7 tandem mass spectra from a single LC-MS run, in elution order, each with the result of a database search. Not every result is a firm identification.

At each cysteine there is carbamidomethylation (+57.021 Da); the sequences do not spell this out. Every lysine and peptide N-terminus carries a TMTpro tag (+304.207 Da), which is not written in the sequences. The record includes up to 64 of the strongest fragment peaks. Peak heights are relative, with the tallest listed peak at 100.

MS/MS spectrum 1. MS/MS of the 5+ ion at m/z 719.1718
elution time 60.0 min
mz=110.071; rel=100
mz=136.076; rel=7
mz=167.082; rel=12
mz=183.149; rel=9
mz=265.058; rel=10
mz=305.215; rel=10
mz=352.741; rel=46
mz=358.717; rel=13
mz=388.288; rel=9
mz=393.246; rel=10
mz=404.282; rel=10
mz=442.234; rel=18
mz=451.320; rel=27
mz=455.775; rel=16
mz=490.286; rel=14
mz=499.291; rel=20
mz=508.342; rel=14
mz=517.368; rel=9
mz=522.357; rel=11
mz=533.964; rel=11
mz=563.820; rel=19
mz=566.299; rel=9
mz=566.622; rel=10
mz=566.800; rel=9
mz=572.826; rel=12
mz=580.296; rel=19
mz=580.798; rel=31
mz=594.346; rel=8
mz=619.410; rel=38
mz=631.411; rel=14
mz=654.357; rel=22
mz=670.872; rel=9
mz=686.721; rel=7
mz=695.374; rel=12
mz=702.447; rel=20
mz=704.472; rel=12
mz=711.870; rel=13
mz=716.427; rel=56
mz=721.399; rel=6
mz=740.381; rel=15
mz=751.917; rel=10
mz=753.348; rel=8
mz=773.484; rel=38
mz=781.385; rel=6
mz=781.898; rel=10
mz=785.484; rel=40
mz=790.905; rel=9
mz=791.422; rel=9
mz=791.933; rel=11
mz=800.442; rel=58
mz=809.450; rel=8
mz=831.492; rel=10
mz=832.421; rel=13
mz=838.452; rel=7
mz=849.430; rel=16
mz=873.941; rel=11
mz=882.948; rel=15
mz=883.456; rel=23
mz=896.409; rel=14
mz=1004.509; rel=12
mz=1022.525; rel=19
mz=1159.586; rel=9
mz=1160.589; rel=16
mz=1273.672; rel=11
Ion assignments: 451.320 -> y1 | 704.472 -> y3 | 352.741 -> y3(2+) | 849.430 -> y11(2+) | 566.622 -> y11(3+) | 404.282 -> b1 | 517.368 -> b2 | 631.411 -> b3 | 702.447 -> b4 | 773.484 -> b5 | 455.775 -> b6(2+) | 499.291 -> b7(2+) | 572.826 -> b8(2+) | 654.357 -> b9(2+) | 594.346 -> y7-98(2+) | 695.374 -> y9-98(2+) | 751.917 -> y10-98(2+) | 800.442 -> y11-98(2+) | 490.286 -> b7-18(2+) | 563.820 -> b8-18(2+) | 781.898 -> b12-17(2+) | 832.421 -> b13-17(2+) | 882.948 -> b14-17(2+) | 110.071 -> H immonium | 136.076 -> Y immonium | 305.215 -> whole tag | 883.456 -> b14-17(2+) iso1
Possible identities:
- VINAAHSFYNGTTTLPISDEDRT(+79.97)PRK (high)
- VINAAHSFYNGTTTLPIS(+79.97)DEDRTPRK (very low)
Positional isomers that this scan does not fully resolve.
Bond coverage: 12 of 25
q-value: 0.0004
Measured neutral mass: 3590.823 Da

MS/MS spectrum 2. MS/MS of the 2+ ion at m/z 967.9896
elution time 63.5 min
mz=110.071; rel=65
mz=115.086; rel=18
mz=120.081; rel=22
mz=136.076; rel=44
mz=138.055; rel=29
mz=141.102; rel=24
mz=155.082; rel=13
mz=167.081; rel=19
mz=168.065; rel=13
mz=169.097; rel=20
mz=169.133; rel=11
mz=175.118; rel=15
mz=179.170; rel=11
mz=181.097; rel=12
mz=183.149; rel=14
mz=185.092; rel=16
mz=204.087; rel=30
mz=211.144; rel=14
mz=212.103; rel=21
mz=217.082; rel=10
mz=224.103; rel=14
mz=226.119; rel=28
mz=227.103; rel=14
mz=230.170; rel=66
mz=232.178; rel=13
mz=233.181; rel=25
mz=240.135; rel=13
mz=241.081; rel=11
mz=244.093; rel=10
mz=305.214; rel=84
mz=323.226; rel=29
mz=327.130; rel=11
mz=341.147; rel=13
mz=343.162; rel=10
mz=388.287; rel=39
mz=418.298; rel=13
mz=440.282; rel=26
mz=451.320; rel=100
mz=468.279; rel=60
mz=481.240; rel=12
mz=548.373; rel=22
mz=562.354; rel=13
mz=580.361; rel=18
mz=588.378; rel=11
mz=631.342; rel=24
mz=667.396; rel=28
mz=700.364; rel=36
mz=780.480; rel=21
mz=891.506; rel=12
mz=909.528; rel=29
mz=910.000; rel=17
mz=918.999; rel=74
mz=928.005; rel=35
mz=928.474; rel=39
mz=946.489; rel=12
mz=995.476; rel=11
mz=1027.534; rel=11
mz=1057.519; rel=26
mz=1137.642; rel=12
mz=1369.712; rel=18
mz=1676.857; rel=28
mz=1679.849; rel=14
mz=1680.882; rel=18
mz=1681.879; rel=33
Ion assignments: 451.320 -> y1 | 580.361 -> y2 | 667.396 -> y3 | 780.480 -> y4 | 909.528 -> y5 | 1137.642 -> y7 | 468.279 -> b1 | 631.342 -> b2 | 562.354 -> y2-18 | 891.506 -> y5-18 | 1369.712 -> y9-98 | 700.364 -> b3-98 | 928.474 -> b5-98 | 1057.519 -> b6-98 | 440.282 -> a1 | 918.999 -> precursor-98(2+) | 136.076 -> Y immonium | 305.214 -> whole tag
Possible identities:
- YYS(+79.97)LDELSEK (very high)
Bond coverage: 8 of 9
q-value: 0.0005
Measured neutral mass: 1933.965 Da

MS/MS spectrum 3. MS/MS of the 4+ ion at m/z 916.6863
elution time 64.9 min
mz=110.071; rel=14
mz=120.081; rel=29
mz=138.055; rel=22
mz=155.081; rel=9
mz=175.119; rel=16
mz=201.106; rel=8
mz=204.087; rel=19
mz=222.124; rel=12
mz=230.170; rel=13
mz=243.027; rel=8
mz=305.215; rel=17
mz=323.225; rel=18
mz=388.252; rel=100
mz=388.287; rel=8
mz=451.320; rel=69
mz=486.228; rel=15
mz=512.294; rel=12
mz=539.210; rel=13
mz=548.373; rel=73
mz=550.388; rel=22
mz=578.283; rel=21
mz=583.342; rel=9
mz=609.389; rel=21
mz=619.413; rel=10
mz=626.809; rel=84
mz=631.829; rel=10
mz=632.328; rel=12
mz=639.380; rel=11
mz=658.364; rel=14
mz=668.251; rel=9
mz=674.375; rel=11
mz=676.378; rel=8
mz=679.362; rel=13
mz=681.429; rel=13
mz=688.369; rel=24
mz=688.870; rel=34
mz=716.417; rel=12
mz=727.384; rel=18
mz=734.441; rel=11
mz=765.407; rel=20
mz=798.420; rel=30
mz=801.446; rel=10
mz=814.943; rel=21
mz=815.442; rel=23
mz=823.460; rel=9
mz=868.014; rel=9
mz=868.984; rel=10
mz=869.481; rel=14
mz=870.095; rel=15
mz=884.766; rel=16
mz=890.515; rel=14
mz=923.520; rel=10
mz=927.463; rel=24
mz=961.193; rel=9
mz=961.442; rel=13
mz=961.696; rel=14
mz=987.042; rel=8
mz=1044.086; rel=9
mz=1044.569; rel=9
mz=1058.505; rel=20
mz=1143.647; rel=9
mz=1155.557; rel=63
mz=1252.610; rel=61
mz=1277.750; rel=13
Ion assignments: 175.119 -> y1 | 512.294 -> y4 | 727.384 -> y6 | 798.420 -> y7 | 927.463 -> y8 | 1058.505 -> y9 | 1155.557 -> y10 | 578.283 -> y10(2+) | 1252.610 -> y11 | 626.809 -> y11(2+) | 486.228 -> b1 | 631.829 -> b8(2+) | 688.369 -> b9(2+) | 765.407 -> b11(2+) | 814.943 -> b12(2+) | 1277.750 -> b9-98 | 639.380 -> b9-98(2+) | 679.362 -> b9-18(2+) | 716.417 -> b11-98(2+) | 676.378 -> int PPRDLP | 110.071 -> H immonium | 305.215 -> whole tag | 632.328 -> b8(2+) iso1 | 688.870 -> b9(2+) iso1 | 815.442 -> b12(2+) iso1
Possible identities:
- T(+79.97)PPRDLPTIPGVTS(+79.97)PSSDEPPMEASQSHLR (low)
- T(+79.97)PPRDLPTIPGVTSPSS(+79.97)DEPPMEASQSHLR (very low)
- T(+79.97)PPRDLPTIPGVTSPS(+79.97)SDEPPMEASQSHLR (very low)
- T(+79.97)PPRDLPTIPGVT(+79.97)SPSSDEPPMEASQSHLR (very low)
Positional isomers that this scan does not fully resolve.
Measured neutral mass: 3662.716 Da

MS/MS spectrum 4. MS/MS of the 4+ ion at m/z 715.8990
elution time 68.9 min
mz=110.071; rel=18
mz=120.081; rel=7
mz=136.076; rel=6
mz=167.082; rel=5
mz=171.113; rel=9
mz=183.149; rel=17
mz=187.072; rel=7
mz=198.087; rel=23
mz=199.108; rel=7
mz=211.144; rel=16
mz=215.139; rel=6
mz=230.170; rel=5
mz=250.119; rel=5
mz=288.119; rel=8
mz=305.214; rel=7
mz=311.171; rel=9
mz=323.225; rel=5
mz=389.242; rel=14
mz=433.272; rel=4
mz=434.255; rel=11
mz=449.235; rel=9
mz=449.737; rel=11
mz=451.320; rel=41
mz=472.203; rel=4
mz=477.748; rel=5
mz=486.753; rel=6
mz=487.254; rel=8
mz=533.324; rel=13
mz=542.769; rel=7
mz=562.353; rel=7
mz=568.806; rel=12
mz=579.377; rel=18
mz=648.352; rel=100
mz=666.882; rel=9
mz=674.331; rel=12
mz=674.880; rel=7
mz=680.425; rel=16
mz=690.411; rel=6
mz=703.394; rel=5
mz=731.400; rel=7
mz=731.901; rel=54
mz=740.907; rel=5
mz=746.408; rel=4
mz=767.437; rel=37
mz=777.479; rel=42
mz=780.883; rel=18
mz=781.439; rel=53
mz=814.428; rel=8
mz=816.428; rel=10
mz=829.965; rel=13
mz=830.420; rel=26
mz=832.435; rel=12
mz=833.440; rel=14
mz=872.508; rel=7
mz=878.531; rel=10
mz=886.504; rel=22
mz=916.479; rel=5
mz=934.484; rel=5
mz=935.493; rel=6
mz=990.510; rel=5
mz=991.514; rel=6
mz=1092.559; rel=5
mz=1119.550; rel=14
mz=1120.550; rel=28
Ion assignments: 451.320 -> y1 | 579.377 -> y2 | 680.425 -> y3 | 777.479 -> y4 | 389.242 -> y4(2+) | 878.531 -> y5 | 433.272 -> b1 | 1119.550 -> b6 | 674.331 -> b8(2+) | 780.883 -> b11(2+) | 830.420 -> b12(2+) | 935.493 -> b14(2+) | 562.353 -> y2-17 | 568.806 -> b7-98(2+) | 674.880 -> b9-98(2+) | 703.394 -> b10-98(2+) | 731.901 -> b11-98(2+) | 781.439 -> b12-98(2+) | 829.965 -> b13-98(2+) | 886.504 -> b14-98(2+) | 171.113 -> int TP-28 | 183.149 -> int PI-28 | 199.108 -> int TP | 211.144 -> int PI | 215.139 -> int IT | 311.171 -> int GGVP | 136.076 -> Y immonium | 305.214 -> whole tag
Possible identities:
- QVS(+79.97)YRTDIVGGVPIITPTQK (moderate)
- QVSYRT(+79.97)DIVGGVPIITPTQK (very low)
Positional isomers that this scan does not fully resolve.
Measured neutral mass: 2859.567 Da

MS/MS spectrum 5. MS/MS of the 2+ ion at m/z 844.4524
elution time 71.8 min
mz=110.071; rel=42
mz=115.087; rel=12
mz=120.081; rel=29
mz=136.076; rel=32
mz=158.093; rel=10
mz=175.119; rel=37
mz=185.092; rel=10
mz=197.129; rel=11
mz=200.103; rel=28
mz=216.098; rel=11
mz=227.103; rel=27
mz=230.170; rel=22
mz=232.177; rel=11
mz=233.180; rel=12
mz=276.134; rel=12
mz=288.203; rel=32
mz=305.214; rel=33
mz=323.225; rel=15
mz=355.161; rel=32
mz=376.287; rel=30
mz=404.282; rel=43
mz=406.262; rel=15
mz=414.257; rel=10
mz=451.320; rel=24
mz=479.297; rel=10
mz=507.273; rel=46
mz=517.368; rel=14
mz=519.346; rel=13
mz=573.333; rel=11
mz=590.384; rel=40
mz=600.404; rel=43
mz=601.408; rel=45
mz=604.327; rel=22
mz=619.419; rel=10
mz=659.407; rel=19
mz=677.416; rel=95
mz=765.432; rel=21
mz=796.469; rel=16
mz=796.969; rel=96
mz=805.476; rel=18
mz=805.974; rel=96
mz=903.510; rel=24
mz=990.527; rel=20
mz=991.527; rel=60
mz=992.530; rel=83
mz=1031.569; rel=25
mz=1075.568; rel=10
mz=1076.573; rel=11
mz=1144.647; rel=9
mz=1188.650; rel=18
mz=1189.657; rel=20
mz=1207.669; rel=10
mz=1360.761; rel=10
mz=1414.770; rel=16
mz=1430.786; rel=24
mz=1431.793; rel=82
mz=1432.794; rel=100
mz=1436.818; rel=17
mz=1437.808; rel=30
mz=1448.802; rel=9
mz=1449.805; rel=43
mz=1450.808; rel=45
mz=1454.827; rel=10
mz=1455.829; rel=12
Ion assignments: 175.119 -> y1 | 288.203 -> y2 | 990.527 -> y8 | 404.282 -> b1 | 517.368 -> b2 | 158.093 -> y1-17 | 600.404 -> b3-98 | 376.287 -> a1 | 136.076 -> Y immonium | 305.214 -> whole tag
Possible identities:
- VLT(+79.97)PELYAELR (high)
Bond coverage: 5 of 10
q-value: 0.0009
Measured neutral mass: 1686.890 Da

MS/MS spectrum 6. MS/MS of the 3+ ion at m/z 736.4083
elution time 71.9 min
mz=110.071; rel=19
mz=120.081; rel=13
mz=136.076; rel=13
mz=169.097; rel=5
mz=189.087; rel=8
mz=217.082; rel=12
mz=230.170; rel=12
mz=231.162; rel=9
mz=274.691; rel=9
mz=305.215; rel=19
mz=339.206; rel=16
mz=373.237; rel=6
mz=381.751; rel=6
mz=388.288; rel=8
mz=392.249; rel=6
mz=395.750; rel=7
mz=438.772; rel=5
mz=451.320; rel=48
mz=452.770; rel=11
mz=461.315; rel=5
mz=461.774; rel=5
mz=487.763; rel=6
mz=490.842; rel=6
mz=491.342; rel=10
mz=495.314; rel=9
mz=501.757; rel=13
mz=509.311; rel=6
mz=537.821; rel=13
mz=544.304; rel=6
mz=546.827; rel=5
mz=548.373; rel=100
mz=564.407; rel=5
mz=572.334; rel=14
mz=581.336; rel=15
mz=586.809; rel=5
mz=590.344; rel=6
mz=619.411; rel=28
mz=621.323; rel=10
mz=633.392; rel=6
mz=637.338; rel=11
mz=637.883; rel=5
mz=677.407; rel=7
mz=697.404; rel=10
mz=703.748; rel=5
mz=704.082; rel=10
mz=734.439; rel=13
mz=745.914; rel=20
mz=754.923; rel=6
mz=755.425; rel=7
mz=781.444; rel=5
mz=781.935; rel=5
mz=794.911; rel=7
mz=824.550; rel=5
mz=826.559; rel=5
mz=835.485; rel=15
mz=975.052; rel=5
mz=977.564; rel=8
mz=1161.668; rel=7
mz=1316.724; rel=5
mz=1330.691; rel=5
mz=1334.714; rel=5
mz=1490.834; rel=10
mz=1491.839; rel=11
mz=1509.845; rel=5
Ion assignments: 451.320 -> y1 | 548.373 -> y2 | 274.691 -> y2(2+) | 619.411 -> y3 | 734.439 -> y4 | 835.485 -> y5 | 461.315 -> b1 | 231.162 -> b1(2+) | 501.757 -> b5(2+) | 586.809 -> b7(2+) | 794.911 -> b11(2+) | 677.407 -> b3-98 | 339.206 -> b3-98(2+) | 395.750 -> b4-98(2+) | 452.770 -> b5-98(2+) | 509.311 -> b6-98(2+) | 537.821 -> b7-98(2+) | 1161.668 -> b8-98 | 581.336 -> b8-98(2+) | 621.323 -> b8-18(2+) | 637.883 -> b9-98(2+) | 1490.834 -> b11-98 | 745.914 -> b11-98(2+) | 781.444 -> b12-98(2+) | 703.748 -> precursor-98(3+) | 169.097 -> int AP | 189.087 -> int TD-28 | 217.082 -> int TD | 120.081 -> F immonium | 305.215 -> whole tag | 704.082 -> precursor-98(3+) iso1 | 1491.839 -> b11-98 iso1
Possible identities:
- RFS(+79.97)LNLGSITDAPK (very high)
Bond coverage: 8 of 13
Measured neutral mass: 2206.203 Da

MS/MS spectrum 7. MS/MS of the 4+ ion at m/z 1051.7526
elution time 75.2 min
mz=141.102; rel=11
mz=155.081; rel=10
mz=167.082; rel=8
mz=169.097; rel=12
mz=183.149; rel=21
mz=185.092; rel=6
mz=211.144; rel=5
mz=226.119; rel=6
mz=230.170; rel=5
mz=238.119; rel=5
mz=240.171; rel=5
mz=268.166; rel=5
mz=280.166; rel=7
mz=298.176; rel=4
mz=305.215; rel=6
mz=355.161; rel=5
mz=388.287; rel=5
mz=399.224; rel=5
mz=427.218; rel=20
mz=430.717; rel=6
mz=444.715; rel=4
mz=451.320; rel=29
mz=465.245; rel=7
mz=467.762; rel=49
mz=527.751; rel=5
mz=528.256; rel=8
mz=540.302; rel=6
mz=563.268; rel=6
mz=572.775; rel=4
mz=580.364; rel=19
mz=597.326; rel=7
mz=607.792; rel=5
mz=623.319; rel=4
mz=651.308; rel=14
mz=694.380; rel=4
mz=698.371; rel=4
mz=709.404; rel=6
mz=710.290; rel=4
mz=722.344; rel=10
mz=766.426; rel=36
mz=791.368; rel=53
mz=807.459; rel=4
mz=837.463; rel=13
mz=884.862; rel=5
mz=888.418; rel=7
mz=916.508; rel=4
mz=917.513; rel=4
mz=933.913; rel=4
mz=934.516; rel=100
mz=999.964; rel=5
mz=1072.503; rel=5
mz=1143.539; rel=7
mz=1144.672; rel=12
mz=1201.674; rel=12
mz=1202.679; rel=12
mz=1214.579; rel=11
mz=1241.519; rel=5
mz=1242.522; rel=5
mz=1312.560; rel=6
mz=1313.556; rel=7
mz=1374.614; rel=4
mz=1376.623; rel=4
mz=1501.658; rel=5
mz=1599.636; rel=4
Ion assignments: 451.320 -> y1 | 580.364 -> y2 | 709.404 -> y3 | 766.426 -> y4 | 837.463 -> y5 | 934.516 -> y6 | 467.762 -> y6(2+) | 1201.674 -> y9 | 465.245 -> b1 | 651.308 -> b3 | 722.344 -> b4 | 1241.519 -> b9 | 1312.560 -> b10 | 916.508 -> y6-18 | 791.368 -> b5-98 | 888.418 -> b6-98 | 1072.503 -> b8-98 | 1143.539 -> b9-98 | 1214.579 -> b10-98 | 1374.614 -> b11-98 | 623.319 -> a3 | 141.102 -> int PA-28 | 155.081 -> int GP | 167.082 -> int PS-18 | 169.097 -> int PA | 183.149 -> int PI-28 | 185.092 -> int PS | 211.144 -> int PI | 226.119 -> int PAG | 268.166 -> int LGP | 280.166 -> int PSL-18 | 298.176 -> int PSL | 355.161 -> int PAGE | 399.224 -> int TPSL | 427.218 -> int PSLE | 540.302 -> int PSLEL | 597.326 -> int PSLELG | 305.215 -> whole tag | 917.513 -> y6-18 iso1 | 1202.679 -> y9 iso1 | 1242.522 -> b9 iso1 | 1313.556 -> b10 iso1
Possible identities:
- CGEAS(+79.97)PPSAACGS(+79.97)PASQLVATPSLELGPIPAGEEK (low)
- CGEAS(+79.97)PPSAACGSPASQLVAT(+79.97)PSLELGPIPAGEEK (very low)
- CGEAS(+79.97)PPSAACGSPAS(+79.97)QLVATPSLELGPIPAGEEK (very low)
- CGEAS(+79.97)PPSAACGSPASQLVATPS(+79.97)LELGPIPAGEEK (very low)
Positional isomers that this scan does not fully resolve.
Measured neutral mass: 4202.981 Da

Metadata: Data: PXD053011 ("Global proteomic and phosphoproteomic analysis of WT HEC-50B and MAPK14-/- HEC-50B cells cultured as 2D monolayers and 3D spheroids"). This sample is of Homo sapiens origin. Conditions of this sample: strain: HEC-50B; material: cells; time: 12 days culture; extract: phosphopeptides (Fe-NTA enrichment); mixed conditions: wild type and MAPK14 knockout, 2D monolayer and 3D spheroid; fraction: 2. Protease for the digest: trypsin. Instrument and fragmentation method: Orbitrap Exploris 480, HCD.